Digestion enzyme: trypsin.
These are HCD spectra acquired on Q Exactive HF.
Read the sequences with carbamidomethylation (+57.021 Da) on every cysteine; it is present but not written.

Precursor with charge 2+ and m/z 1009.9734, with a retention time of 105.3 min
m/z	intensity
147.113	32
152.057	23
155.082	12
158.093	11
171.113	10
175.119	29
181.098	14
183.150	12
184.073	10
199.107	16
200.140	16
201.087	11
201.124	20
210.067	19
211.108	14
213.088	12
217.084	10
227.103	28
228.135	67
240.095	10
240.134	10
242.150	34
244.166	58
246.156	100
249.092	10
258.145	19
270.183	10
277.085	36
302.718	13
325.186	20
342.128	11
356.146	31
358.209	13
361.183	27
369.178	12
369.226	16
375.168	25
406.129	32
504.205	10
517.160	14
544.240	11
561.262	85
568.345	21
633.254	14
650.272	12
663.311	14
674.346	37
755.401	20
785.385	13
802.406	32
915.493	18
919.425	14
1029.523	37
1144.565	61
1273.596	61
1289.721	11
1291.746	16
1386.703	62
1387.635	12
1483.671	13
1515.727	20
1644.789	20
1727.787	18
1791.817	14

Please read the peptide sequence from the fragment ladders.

A neutral mass of 2017.932 Da follows from the precursor at m/z 1009.9734 with charge 2+.

y ladder, starting at 19.018 for water plus a proton, read from the C-terminus:
y1 175.119: +156.101 = R
y2 246.156: +71.037 = A
y3 361.183: +115.027 = D
y5 561.262: +200.079 = a gap that fits A + E (order open)
y6 674.346: +113.084 = L/I
y7 802.406: +128.060 = Q
y8 915.493: +113.087 = L/I
y9 1029.523: +114.030 = N
y10 1144.565: +115.042 = D
y11 1273.596: +129.031 = E
y13 1515.727: +242.131 = a gap that fits E + L/I, or K + N (order open)
y14 1644.789: +129.062 = E
y15 1791.817: +147.028 = M(+15.99)
Intact peptide (MH+) less the final y ion: 227.12 = a gap that fits A + R, or L/I + N, or Q + V (order open)

With a proton (1.007) as the starting point, the b ladder from the N-terminus reads:
b2 228.135: +227.128 = a gap that fits A + R, or L/I + N, or Q + V (order open)
b3 375.168: +147.033 = M(+15.99)
b4 504.205: +129.037 = E
b5 633.254: +129.049 = E

Joining the ladders at b 633.254 and y 1273.596: 113.10 = L/I

Result: (227.128 Da)M(ox)EELEDNLQL(200.079 Da)DAR, incomplete where a mass is shown. L is written for L/I.

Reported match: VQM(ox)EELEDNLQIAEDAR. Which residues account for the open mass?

VQ accounts for the 227.128 gap (calc. 227.127).
AE accounts for the 200.079 gap (calc. 200.080).
Whole peptide: calculated 2017.926 Da, measured 2017.932.

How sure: 99%
Peak annotations: 158.093 is y1-NH3, 175.119 is y1, 200.140 is a2, 201.087 is int. AE, 211.108 is b2-NH3, 228.135 is b2, 242.150 is int. LQ, 246.156 is y2, 249.092 is int. M(ox)E-CO, 277.085 is int. M(ox)E, 361.183 is y3, 375.168 is b3, 406.129 is int. M(ox)EE, 504.205 is b4, 544.240 is y5-NH3, 561.262 is y5, 633.254 is b5, 674.346 is y6, 785.385 is y7-NH3, 802.406 is y7, 915.493 is y8, 1029.523 is y9, 1144.565 is y10, 1273.596 is y11, 1386.703 is y12, 1515.727 is y13, 1644.789 is y14, 1791.817 is y15